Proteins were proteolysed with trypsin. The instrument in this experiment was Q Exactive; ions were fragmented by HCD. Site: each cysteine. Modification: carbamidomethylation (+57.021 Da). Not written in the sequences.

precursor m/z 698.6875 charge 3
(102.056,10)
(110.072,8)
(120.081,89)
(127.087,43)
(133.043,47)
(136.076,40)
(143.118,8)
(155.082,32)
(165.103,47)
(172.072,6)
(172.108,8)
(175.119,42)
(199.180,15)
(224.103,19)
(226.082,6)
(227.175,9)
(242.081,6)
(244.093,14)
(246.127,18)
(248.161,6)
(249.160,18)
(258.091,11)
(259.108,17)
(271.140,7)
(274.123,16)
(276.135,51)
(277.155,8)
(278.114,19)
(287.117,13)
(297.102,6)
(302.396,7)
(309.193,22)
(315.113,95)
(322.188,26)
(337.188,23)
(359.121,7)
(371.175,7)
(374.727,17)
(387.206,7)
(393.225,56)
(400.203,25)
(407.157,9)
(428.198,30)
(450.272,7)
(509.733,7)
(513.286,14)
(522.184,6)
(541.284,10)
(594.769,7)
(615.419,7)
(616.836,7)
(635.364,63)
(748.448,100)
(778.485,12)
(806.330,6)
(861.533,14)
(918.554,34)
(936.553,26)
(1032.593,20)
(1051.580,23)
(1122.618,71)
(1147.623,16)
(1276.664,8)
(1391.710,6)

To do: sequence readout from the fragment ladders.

Since the precursor at m/z 698.6875 has charge 3+, its neutral mass is 2093.041 Da.

The y ladder begins at 19.018 (water plus a proton) and is read from the C-terminus:
y1 175.119: +156.101 = R
y2 322.188: +147.069 = F
y3 393.225: +71.037 = A
y? 635.364: +242.139 = a gap that may be E + L/I, or K + N (this step gives no order)
y? 748.448: +113.084 = L/I
y? 861.533: +113.085 = L/I
y? 918.554: +57.021 = G
y? 1032.593: +114.039 = N
y? 1147.623: +115.030 = D
y? 1276.664: +129.041 = E
Final y -> MH+: 817.38 = a gap (residues unknown)

b ladder, starting at 1.007 for a proton, read from the N-terminus:
b2 155.082: +154.075 = a gap that may be G + P (this step gives no order)
b3 315.113: +160.031 = C(+57.02)
b4 428.198: +113.085 = L/I
b5 541.284: +113.086 = L/I

Across the two ladders, b 541.284 to the complement of y 1276.664: 277.11 = a gap that may be N + Y (this step gives no order)

That gives [gap 154.075]CLL[gap 277.11]EDNGLL[gap 242.139]AFR; these steps do not settle the rest. Mass does not tell L from I, so L stands for either.

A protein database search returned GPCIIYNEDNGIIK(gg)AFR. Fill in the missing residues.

154.075 = GP (calculated 154.074)
277.11 = YN (calculated 277.106)
242.139 = K(gg) (calculated 242.138)
Total: 2093.036 Da calculated, 2093.041 Da from the precursor.

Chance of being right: 99%
Peak assignments: 175.119 (y1), 322.188 (y2), 393.225 (y3), 635.364 (y4), 748.448 (y5), 374.727 (y5(2+)), 861.533 (y6), 918.554 (y7), 1032.593 (y8), 1147.623 (y9), 1276.664 (y10), 155.082 (b2), 315.113 (b3), 428.198 (b4), 541.284 (b5), 297.102 (b3-H2O), 127.087 (a2), 287.117 (a3), 400.203 (a4), 513.286 (a5), 172.072 (int NG), 199.180 (int II-CO), 226.082 (int NE-H2O), 227.175 (int II), 244.093 (int NE), 246.127 (int CI-CO), 249.160 (int IY-CO), 258.091 (int PC), 274.123 (int CI), 277.155 (int IY), 278.114 (int YN), 359.121 (int NED), 371.175 (int PCI), 387.206 (int CII), 407.157 (int YNE), 522.184 (int YNED), 102.056 (immonium E), 120.081 (immonium F), 133.043 (immonium C(cam)), 136.076 (immonium Y)
Likely interfering peptide: FQADGTYTLIIR, charge 2, m/z 699.38; its peaks: 276.135 (b2), 615.419 (y5), 778.485 (y6), 936.553 (y8), 1051.580 (y9), 1122.618 (y10)